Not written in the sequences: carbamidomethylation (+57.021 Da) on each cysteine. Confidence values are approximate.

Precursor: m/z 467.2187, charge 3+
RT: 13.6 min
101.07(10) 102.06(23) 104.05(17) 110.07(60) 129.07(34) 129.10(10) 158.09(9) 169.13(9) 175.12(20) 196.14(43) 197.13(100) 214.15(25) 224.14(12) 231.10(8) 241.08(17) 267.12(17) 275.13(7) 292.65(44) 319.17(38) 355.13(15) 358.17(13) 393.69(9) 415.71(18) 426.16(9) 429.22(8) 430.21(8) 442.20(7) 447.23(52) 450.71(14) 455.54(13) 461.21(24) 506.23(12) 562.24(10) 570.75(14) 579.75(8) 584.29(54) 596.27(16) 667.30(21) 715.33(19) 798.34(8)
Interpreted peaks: 175.12 -> y1, 319.17 -> y3, 447.23 -> y4, 584.29 -> y5, 292.65 -> y5^2+, 715.33 -> y6, 358.17 -> y6^2+, 393.69 -> y7^2+, 450.71 -> y8^2+, 579.75 -> y10^2+, 158.09 -> y1-17, 429.22 -> y4-18, 430.21 -> y4-17, 442.20 -> y8-17^2+, 506.23 -> y9-18^2+, 570.75 -> y10-18^2+, 224.14 -> b2-18, 596.27 -> b5-18, 667.30 -> b6-18, 798.34 -> b7-18, 101.07 -> a1, 214.15 -> a2, 461.21 -> precursor-18^3+, 102.06 -> E immonium, 104.05 -> M immonium, 110.07 -> H immonium
Candidate peptides: {"QIEENAMHQGSR": "99%"}
PTMs: none
Formula: C55H90N20O21S
Theoretical neutral mass: 1398.6310 Da
Mass error: +2.3 ppm
Share of listed intensity explained: 64%
Bond coverage: 8 of 11
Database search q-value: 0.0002
Measured neutral mass: 1398.634 Da
Residues the ladder does not order: Q1-I2, G10-S11

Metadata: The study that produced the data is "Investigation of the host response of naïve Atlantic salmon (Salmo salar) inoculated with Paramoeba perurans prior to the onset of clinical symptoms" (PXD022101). Sample origin: Salmo salar. Serum diluted in Tris/SDS buffer, reduced with DTT, FASP clean-up, iodoacetamide alkylation, trypsin digestion, C18 StageTip desalting; 60 min C18 nanoLC gradient, Q Exactive data-dependent top-12 HCD, label-free. Experimental condition: material: blood serum. The protein sample was treated with trypsin for digestion. Spectra were acquired by HCD fragmentation; the instrument was Q Exactive.